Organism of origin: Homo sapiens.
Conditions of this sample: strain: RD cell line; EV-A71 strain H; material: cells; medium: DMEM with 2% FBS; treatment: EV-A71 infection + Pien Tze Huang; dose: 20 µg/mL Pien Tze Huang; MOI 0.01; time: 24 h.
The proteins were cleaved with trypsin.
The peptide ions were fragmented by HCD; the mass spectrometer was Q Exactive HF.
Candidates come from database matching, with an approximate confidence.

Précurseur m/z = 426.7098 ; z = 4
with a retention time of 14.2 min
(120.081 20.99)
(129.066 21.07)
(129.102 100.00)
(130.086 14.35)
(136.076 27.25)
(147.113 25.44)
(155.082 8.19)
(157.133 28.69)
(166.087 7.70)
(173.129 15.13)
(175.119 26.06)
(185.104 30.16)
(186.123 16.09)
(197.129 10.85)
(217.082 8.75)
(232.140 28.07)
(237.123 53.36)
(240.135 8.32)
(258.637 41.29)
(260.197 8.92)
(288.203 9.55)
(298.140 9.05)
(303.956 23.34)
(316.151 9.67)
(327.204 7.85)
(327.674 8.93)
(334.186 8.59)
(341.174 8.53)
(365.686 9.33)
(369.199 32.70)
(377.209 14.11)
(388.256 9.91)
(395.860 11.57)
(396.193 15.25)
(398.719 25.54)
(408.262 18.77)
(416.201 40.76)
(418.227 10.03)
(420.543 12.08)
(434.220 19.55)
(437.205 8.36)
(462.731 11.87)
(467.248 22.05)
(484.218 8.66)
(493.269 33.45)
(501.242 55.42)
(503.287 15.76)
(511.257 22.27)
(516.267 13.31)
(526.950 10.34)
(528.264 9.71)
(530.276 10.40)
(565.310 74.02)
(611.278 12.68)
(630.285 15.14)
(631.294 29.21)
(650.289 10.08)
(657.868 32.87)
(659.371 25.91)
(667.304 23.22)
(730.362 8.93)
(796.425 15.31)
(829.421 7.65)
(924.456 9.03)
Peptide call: RQTDEKDTVDFHGR (confidence 0.99)
Modified residues: none
Precursor error: +4.6 ppm
Matched intensity: 27%
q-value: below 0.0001
Protein: Collagen alpha-1(XIX) chain (COL19A1, Q14993)
Residues: 195-208
Protein's organism: Homo sapiens
Precursor neutral mass: 1702.810 Da
Order not shown by the fragments: R1-D4, K6-D7
Fragment assignments: 120.081 (Imm-F), 175.119 (y1), 185.104 (y3++), 232.140 (y2), 258.637 (y4++), 316.151 (y5++), 365.686 (y6++), 369.199 (y3), 437.205 (b7++), 484.218 (b4-NH3), 501.242 (b4), 516.267 (y4), 528.264 (b9-H2O++), 630.285 (b5), 631.294 (y5), 730.362 (y6)